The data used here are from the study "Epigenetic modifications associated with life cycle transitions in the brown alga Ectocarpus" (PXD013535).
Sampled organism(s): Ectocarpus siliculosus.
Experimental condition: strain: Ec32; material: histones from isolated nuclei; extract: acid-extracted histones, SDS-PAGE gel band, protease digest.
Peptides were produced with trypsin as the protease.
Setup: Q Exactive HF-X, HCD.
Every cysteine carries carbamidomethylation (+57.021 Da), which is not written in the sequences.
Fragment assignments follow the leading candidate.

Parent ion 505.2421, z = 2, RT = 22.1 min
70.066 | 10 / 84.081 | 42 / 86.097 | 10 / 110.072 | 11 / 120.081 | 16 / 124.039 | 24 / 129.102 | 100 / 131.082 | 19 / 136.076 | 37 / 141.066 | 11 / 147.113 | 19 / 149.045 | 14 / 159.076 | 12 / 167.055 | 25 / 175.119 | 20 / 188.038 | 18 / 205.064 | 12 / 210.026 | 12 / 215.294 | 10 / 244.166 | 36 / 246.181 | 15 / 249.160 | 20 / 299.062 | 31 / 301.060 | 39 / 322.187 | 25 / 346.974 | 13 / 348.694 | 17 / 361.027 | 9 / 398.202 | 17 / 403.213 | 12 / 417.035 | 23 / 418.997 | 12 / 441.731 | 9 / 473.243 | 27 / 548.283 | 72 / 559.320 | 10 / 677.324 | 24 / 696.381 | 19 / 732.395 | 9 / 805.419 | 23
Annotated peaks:
175.119  y1
322.187  y2
548.283  y4
677.324  y5
805.419  y6
403.213  y6(2+)
205.064  b2
141.066  b2-CH4SO
398.202  b4-CH4SO
473.243  precursor-CH4SO(2+)
70.066  P immonium
84.081  K-NH3 immonium
120.081  F immonium
Call: GM[+15.9949]KEPEFR [0.99]
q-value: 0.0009
Source protein: Serine hydroxymethyltransferase (SHMT2, D8LFD6)